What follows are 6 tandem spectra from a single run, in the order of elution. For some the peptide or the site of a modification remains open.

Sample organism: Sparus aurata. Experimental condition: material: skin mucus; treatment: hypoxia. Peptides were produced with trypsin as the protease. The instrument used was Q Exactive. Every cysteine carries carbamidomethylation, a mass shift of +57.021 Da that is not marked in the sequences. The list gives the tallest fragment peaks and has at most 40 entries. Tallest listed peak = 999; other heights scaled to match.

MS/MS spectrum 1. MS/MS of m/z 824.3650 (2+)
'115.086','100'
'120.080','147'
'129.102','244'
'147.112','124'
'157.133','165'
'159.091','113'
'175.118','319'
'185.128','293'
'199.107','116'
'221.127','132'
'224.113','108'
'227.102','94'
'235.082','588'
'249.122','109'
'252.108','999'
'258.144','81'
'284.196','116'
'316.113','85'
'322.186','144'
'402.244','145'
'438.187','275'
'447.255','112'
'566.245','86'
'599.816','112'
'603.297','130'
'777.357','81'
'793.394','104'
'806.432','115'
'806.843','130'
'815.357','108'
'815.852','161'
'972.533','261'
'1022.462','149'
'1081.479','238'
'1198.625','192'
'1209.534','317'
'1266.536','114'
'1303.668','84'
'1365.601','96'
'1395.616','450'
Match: no peptide assigned

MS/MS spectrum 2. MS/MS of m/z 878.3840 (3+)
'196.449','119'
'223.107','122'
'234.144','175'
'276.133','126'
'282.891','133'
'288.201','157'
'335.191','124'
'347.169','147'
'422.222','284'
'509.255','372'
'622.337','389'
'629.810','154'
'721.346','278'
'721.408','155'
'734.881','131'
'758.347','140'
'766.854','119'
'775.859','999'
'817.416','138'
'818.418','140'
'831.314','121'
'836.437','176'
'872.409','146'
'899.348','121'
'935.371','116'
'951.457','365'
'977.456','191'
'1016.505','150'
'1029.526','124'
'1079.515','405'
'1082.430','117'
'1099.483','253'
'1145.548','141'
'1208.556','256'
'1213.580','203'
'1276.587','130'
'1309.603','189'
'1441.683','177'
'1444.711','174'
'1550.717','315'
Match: unassigned
Part of the spectrum fits: FQAMMEAQGVANETAR/2 at m/z 877.40, with b2 276.13, b3 347.17, y8 817.42, y10 1016.51, y11 1145.55, y12 1276.59

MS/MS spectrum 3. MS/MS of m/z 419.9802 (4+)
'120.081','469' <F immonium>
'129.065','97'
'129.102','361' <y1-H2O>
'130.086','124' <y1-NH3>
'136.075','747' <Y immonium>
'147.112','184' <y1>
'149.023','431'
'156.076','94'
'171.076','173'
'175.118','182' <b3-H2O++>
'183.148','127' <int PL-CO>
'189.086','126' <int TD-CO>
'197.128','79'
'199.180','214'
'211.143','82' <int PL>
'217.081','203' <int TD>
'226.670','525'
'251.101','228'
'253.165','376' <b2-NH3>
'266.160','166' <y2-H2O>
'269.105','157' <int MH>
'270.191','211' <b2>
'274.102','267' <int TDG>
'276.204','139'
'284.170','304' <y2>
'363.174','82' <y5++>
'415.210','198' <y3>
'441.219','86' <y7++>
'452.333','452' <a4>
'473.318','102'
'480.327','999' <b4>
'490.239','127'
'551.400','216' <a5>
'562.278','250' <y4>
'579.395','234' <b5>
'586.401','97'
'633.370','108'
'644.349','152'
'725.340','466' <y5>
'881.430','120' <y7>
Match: LRPLVTDGVYFMHK isolated at M+1
Certainty: strong, 90%
Share of listed intensity explained: 74%; Bond coverage: 9 of 13

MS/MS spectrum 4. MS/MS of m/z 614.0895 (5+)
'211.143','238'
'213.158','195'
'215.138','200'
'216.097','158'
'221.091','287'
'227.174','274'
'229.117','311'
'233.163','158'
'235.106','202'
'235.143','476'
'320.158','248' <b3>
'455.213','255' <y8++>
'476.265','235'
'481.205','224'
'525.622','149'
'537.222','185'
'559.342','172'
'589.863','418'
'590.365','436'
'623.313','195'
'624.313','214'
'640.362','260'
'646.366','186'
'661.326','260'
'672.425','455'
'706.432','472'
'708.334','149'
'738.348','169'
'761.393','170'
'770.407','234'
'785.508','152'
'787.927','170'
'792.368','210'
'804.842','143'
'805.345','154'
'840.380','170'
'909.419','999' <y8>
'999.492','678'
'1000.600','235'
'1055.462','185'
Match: VGYVSSDFGNHPTSHLMQSIPGMHNPEK
Certainty: weak, 60%

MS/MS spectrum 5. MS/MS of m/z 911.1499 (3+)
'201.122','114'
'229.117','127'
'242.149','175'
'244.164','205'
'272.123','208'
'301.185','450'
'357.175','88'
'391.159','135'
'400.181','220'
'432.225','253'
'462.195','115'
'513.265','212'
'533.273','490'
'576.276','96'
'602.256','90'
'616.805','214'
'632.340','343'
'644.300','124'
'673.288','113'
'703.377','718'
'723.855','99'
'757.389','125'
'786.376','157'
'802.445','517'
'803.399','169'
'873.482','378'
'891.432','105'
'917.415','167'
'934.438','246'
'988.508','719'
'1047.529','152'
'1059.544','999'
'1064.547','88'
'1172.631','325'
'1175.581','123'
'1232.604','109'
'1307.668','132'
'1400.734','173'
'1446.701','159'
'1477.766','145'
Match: no peptide assigned

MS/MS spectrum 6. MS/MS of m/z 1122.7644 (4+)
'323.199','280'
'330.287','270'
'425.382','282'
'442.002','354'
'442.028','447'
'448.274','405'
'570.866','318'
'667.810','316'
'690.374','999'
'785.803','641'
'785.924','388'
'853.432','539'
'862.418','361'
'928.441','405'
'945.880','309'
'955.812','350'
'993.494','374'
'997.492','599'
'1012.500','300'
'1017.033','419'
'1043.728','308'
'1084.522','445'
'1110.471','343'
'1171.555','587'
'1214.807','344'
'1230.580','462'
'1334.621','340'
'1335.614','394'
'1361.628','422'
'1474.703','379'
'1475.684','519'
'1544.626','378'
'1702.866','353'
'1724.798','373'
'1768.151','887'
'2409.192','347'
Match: no peptide assigned